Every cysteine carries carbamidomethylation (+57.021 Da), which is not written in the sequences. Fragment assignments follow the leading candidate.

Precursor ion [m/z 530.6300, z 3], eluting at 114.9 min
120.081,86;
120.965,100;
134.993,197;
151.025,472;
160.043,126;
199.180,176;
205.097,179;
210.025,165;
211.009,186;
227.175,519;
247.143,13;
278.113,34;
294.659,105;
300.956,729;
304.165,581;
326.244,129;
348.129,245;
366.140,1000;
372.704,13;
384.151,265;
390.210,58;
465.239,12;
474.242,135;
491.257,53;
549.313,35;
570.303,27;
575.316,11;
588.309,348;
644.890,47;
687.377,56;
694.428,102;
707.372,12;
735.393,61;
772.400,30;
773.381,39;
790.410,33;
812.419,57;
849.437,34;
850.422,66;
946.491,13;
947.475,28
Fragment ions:
y4	390.210
y5 +T	491.257
y6 +P	588.309
y6^2+	294.659
y7 +V	687.377
b2 +YN	278.113
b5 +ILA	575.316
b7 +NT	790.410
y6-H2O	570.303
b7-H2O	772.400
b7-NH3	773.381
Interpretation: YNILANTLVPTAGSR [fairly high, 90%]
Modifications: none | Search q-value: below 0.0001 | Protein match: SCP2 domain-containing protein (dhs-28, Q21481) | Location: 183-197 | Species: Caenorhabditis elegans | Neutral mass: 1588.868 Da | Order not fixed by the main ion series: Y1-N2, I3-A5, N6-T7, A12-R15

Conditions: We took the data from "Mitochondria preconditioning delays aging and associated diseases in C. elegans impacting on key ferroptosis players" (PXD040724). The sample derives from Caenorhabditis elegans. The digest was prepared with trypsin. Spectra were acquired on Q Exactive.